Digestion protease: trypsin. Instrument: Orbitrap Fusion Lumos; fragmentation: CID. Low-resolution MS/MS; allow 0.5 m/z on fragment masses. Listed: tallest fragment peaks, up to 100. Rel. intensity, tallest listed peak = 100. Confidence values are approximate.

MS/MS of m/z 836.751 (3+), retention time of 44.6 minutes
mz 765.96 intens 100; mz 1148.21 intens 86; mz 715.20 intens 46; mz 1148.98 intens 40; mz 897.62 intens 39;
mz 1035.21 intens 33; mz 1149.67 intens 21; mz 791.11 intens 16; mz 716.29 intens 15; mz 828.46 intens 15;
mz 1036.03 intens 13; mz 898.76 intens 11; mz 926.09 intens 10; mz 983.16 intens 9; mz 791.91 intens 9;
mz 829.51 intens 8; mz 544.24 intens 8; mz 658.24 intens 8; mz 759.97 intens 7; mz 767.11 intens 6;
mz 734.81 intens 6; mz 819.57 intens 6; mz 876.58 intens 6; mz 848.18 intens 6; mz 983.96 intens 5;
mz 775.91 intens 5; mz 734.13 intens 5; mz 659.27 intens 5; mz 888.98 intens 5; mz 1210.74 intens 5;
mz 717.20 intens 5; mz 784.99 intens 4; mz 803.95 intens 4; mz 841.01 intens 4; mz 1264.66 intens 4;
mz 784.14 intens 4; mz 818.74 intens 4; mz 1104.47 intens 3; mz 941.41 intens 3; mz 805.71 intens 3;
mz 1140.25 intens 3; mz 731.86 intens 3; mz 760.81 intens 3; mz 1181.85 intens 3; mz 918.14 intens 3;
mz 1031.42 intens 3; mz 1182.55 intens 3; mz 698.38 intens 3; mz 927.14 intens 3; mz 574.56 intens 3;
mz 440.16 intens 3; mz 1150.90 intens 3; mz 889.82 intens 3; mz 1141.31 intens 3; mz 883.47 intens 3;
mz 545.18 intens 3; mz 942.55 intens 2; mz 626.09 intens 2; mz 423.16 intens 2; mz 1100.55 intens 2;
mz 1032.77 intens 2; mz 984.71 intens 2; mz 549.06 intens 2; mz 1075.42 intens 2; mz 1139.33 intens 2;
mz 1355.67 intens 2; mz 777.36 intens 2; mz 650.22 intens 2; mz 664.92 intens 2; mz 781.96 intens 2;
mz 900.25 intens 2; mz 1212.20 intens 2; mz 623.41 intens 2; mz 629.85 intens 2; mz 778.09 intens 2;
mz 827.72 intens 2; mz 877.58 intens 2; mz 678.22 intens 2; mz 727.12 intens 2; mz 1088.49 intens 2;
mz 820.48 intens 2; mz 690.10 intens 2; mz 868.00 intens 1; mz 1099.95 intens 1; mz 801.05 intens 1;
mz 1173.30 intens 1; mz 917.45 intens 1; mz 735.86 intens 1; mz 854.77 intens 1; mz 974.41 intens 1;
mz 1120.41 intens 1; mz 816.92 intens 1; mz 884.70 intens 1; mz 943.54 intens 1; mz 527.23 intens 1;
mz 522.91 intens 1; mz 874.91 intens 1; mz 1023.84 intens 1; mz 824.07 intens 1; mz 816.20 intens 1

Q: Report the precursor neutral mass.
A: Taking the proton mass 1.00728 off the m/z and then multiplying by 3 gives 2507.231 Da.

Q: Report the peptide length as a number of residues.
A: It has 23 residues.

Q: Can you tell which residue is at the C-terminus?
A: Residue: lysine (K).

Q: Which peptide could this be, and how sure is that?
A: VNPEPNVIHIMGCYILGNPNGEK
Estimated probability: 99%

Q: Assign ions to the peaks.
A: 544.24 -> y5, 658.24 -> y6 +N, 715.20 -> y7 +G, 828.46 -> y8 +L, 941.41 -> y9 +I, 1104.47 -> y10 +Y, 1264.66 -> y12 +GC, 1035.21 -> y19++, 1148.21 -> y21++ +PE, 765.96 -> y21+++, 440.16 -> b4, 841.01 -> b15++, 897.62 -> b16++ +L, 926.09 -> b17++ +G, 983.16 -> b18++ +N, 423.16 -> b4-NH3, 545.18 -> y5 iso1, 716.29 -> y7 iso1, 829.51 -> y8 iso1, 942.55 -> y9 iso1

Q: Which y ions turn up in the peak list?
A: y5, y6, y7, y8, y9, y10, y12, y19 and y21.

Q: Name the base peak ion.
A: That's y21+++ at m/z 765.96, in other words the last 21 residues (PEPNVIHIMGCYILGNPNGEK), charge 3+.